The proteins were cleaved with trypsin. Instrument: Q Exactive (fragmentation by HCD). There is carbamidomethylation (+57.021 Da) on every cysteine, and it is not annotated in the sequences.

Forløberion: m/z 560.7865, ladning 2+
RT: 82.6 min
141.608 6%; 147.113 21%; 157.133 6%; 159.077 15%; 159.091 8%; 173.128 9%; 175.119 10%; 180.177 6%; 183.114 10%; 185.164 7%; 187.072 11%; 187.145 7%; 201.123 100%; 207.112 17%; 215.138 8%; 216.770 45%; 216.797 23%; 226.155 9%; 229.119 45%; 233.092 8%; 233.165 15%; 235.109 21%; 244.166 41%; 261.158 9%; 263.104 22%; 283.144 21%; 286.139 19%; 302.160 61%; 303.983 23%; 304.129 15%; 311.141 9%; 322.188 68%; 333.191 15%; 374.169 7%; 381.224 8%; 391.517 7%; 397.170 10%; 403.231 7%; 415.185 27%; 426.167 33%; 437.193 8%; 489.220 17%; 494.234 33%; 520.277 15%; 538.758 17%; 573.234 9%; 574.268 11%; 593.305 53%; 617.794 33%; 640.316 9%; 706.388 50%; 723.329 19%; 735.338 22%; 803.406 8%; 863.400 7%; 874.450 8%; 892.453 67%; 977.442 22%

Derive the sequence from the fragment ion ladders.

With m/z 560.7865 and charge 2+, the precursor has a neutral mass of 1119.558 Da.

From a start of water plus a proton (19.018), the y ions read from the C-terminal end:
y1 175.119: +156.101 = R
y2 322.188: +147.069 = F
y4 494.234: +172.046 = a gap consistent with D + G
y5 593.305: +99.071 = V
y6 706.388: +113.083 = L/I
y? 892.453: +186.065 = a gap consistent with W, or A + D, or E + G
Subtract the last y ion from the whole peptide (MH+): 228.11 = a gap consistent with D + L/I, or E + V, or M + P

b series from the N-terminal end, starting value H+ (1.007):
b2 229.119: +228.112 = a gap consistent with D + L/I, or E + V, or M + P
b3 286.139: +57.020 = G
b4 415.185: +129.046 = E

These steps get as far as <gap 228.112>GELV<gap 172.046>FR, leaving the gaps open. L stands for leucine or isoleucine, which have the same mass.

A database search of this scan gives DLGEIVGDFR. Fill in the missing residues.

228.112: DL, 228.111 by calculation
172.046: GD, 172.048 by calculation
Total: 1119.556 Da calculated, 1119.558 Da from the precursor.

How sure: high
Fragment annotation: a2 201.12 | y2 322.19 | y8 892.45 | y5 593.31 | y6 706.39 | b2 229.12 | y4 494.23 | b4 415.19 | DF internal 263.10 | DF-CO internal 235.11 | b3 286.14 | GE-CO internal 159.08 | GE internal 187.07 | b4-H2O 397.17 | y1 175.12 | y8-H2O 874.45